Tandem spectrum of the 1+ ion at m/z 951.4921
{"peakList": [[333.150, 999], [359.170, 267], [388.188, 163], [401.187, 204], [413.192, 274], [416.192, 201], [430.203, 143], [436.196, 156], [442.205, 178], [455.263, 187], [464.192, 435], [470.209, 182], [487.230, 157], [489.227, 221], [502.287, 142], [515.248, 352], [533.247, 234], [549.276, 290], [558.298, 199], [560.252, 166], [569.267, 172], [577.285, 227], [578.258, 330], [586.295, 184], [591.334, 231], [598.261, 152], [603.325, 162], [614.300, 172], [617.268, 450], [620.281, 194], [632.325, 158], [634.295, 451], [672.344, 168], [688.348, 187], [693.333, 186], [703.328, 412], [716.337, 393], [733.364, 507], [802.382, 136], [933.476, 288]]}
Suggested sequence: FANMLGVSL
Estimated probability: 99%
Modifications: none | Formula: C43H70N10O12S | Calculated mass: 950.4895 Da | Mass error: -5.0 ppm | Backbone bonds with an ion: 4 of 8 | Protein: Dolichyl-diphosphooligosaccharide--protein glycosyltransferase subunit 4 (OST4, P0C6T2) | Order not shown by the fragments: F1-N3, L5-G6, S8-L9
Fragment assignments:
ion	m/z
b3	333.150
b7	733.364
b6	634.295
b6-NH3	617.268
b4	464.192
b7-NH3	716.337
precursor-H2O	933.476
int NML	359.170
int NMLG	416.192
b5-NH3	560.252
a4	436.196
int ANML	430.203
b8-H2O	802.382

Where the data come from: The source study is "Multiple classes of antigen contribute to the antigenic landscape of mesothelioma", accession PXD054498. The sample is from Homo sapiens. Conditions of this sample: material: pleural effusion cells; clinical group: epithelioid malignant pleural mesothelioma; extract: HLA class I peptides (W6/32 immunoprecipitation). The experiment did not involve protease digestion of the sample. Source instrument: Bruker Daltonics timsTOF series.